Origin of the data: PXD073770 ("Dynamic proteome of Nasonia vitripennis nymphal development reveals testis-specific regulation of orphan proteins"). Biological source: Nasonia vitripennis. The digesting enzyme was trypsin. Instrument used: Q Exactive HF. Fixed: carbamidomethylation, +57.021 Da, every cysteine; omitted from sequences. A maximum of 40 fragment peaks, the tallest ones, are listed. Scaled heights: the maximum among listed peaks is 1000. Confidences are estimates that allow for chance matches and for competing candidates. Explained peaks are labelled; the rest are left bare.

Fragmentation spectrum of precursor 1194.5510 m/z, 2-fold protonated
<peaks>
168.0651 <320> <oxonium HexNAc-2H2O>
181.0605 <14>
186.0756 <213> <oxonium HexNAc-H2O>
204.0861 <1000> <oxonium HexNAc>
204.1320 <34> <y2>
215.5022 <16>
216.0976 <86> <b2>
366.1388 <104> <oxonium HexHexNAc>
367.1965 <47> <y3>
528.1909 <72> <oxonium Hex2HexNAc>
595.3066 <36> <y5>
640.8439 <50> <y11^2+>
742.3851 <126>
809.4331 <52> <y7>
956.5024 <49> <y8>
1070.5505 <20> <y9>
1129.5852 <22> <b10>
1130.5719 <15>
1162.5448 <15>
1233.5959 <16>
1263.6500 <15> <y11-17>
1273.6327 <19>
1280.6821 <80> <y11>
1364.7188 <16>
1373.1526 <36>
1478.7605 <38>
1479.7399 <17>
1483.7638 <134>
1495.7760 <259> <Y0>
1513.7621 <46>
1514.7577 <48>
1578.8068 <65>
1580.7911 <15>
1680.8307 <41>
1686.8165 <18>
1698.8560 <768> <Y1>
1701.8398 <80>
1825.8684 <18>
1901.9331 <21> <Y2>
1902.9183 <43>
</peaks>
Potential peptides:
1) SQPLN(+892.32)FTIEVYGK (90%)
Monoisotopic mass: 2387.0891 Da; Precursor mass error: -0.7 ppm; Species: Nasonia vitripennis